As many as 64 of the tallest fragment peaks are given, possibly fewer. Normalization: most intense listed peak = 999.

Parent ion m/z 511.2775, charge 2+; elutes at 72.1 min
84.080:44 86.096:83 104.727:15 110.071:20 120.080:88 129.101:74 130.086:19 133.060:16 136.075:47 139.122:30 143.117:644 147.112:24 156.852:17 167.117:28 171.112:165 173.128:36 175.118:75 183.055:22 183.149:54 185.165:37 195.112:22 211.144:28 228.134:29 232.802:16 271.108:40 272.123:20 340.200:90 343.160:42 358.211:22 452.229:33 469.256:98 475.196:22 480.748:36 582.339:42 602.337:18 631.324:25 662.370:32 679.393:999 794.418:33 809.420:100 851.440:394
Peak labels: 175.12 y1+ +R, 469.26 y3+ +FF, 582.34 y4+ +I, 679.39 y5+ +P, 340.20 y5++, 794.42 y6+ +D, 851.44 y7+ +G, 171.11 b2+ +AV, 228.13 b3+ +G, 343.16 b4+ +D, 452.23 y3-NH3+, 662.37 y5-NH3+, 143.12 a2+, 183.15 internal PI-CO, 211.14 internal PI, 272.12 internal VGD, 358.21 internal PIF, 86.10 imm. L/I, 120.08 imm. F
Peptide matches:
1. AVGDPIFFR - high, 99%
Modified residues: none
Chemical formula: C49H72N12O12
Theoretical neutral mass: 1020.5393 Da
Backbone bonds with an ion: 6 of 8
Neutral mass: 1020.540 Da
Order taken from the database: A1-V2

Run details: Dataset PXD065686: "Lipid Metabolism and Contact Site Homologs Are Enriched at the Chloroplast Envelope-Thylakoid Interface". Sample from Lathyrus oleraceus. Sample details: material: chloroplast membrane fraction; extract: sucrose gradient membrane fraction, in-gel tryptic digest. Protease for the digest: trypsin. Instrument | Orbitrap Eclipse.